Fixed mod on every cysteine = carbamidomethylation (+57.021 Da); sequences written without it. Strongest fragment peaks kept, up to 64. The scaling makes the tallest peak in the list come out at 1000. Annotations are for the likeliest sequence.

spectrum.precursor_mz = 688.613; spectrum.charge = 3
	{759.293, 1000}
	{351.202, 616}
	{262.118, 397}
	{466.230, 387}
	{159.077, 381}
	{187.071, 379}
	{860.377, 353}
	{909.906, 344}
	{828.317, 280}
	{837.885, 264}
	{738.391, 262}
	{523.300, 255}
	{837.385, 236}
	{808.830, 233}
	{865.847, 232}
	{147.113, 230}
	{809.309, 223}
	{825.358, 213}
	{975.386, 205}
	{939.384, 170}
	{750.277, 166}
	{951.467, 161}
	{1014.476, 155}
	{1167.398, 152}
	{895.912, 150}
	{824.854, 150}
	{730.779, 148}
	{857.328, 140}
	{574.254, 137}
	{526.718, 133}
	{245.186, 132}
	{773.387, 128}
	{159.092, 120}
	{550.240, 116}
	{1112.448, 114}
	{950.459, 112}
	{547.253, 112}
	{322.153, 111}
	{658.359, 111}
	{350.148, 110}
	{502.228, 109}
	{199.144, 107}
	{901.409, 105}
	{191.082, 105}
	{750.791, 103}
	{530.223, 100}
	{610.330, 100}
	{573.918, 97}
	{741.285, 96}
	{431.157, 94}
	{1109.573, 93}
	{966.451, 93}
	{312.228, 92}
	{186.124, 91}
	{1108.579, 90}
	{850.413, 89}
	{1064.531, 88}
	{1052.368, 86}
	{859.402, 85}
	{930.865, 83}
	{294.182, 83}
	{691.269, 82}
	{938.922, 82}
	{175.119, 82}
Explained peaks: y1 +K = 147.113, y2 +F = 294.182, y3 +G = 351.202, y4 +N(+0.98) = 466.230, y6 +CD = 741.285, y7 +S = 828.317, y8 +F = 975.386, y9 +H = 1112.448, y12++ +STC = 730.779, y13++ +G = 759.293, y14++ +V = 808.830, y15++ +N = 865.847, y16++ +F = 939.384, b2 +GE = 187.071, b5 +FNV = 547.253, b15++ = 857.328, y16-NH3++ = 930.865, b4-NH3 = 431.157, b5-NH3 = 530.223, a2 = 159.077, int FN = 262.118
Likeliest peptide: GEFNVGSTCHFSCDN(+0.98)GFK
How sure: 0.99
Other contenders: none close
Chemical formula: C87H122N24O31S2; Explained intensity: 47%; Cleavages seen: 13 of 17; Source protein: P-selectin (SELP, P16109)

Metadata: The sample is from Homo sapiens. Sample details: material: peripheral blood mononuclear cell nuclear extract; treatment: none (nuclear proteome); extract: nuclear extract, FASP digest; method: label-free, SAX fractionation; fraction: SAX pH 5. Digestion protease: trypsin. The experiment used HCD for fragmentation.